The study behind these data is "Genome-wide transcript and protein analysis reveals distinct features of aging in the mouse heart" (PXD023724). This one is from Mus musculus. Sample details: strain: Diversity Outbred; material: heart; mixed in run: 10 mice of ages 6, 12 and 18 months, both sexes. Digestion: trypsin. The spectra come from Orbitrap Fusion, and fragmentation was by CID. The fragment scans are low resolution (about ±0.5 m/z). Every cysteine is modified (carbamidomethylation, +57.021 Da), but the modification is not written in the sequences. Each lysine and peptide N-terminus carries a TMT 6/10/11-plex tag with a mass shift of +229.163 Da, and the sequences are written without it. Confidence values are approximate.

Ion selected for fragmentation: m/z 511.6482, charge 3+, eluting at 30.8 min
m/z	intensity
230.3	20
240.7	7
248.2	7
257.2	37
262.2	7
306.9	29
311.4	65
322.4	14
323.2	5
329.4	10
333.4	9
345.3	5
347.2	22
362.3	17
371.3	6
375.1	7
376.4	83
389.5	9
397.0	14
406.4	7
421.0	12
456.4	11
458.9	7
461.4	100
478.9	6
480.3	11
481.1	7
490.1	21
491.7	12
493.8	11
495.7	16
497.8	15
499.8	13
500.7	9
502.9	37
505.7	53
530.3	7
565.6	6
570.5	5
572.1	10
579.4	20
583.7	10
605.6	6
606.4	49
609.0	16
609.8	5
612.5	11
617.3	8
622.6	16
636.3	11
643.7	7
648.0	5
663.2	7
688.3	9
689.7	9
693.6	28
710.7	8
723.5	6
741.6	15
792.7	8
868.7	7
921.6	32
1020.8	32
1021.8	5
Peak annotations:
376.4 y1 +K
612.5 y3 +VH
306.9 y3++
741.6 y4 +E
371.3 y4++
421.0 y5++ +V
456.4 y6++ +A
240.7 b2++ +HI
622.6 b4 +AA
693.6 b5 +A
347.2 b5++
792.7 b6 +V
397.0 b6++
921.6 b7 +E
461.4 b7++
1020.8 b8 +V
579.4 b9++ +H
723.5 y4-H2O
570.5 b9-H2O++
505.7 prec-H2O+++
1021.8 b8 isotope
Possible peptides:
1. HIAAAVEVHK: 99%
Modified residues: only the fixed ones
Elemental formula: C64[13C]8H119N17[15N]2O17
Theoretical neutral mass: 1531.9240 Da
Explained intensity: 48%
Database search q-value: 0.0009
Protein's organism: Mus musculus
Observed mass: 1531.923 Da
Cleavage: one end was not made by the enzyme